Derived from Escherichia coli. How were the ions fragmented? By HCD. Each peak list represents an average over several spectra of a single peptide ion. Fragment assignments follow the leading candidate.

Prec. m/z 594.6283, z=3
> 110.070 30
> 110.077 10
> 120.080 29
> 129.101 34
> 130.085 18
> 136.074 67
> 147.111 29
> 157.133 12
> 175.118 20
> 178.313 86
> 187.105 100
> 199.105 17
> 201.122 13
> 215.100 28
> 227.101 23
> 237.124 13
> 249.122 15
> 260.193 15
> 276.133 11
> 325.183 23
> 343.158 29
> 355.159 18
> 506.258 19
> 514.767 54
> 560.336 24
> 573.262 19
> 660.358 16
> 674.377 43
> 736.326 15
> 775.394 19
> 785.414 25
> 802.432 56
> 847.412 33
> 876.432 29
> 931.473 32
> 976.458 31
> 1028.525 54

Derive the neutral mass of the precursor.
1780.863 Da = 3 × (m/z − 1.00728).

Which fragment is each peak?
147.111: y(1) +K, 260.193: y(2) +L, 674.377: y(6), 802.432: y(7) +Q, 931.473: y(8) +E, 1028.525: y(9) +P, 514.767: y(9)++, 215.100: b(2) +DV, 343.158: b(3) +Q, 129.101: y(1)-H2O, 130.085: y(1)-NH3, 785.414: y(7)-NH3, 506.258: y(9)-NH3++, 573.262: b(5)-H2O, 736.326: b(6)-H2O, 187.105: a(2), 199.105: int PE-CO, 227.101: int PE, 249.122: int FT, 276.133: int QF, 355.159: int PEQ, 120.080: immonium F, 136.074: immonium Y

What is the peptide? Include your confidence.
DVQFTYPEQSQQALK
Posterior probability: 99%

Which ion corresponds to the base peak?
That's a(2) at m/z 187.105, in other words the first 2 residues (DV), charge 1+, minus CO.

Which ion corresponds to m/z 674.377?
The signal at m/z 674.377 is annotated y(6): the last 6 residues (SQQALK), charge 1+.

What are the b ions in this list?
b2 and b3.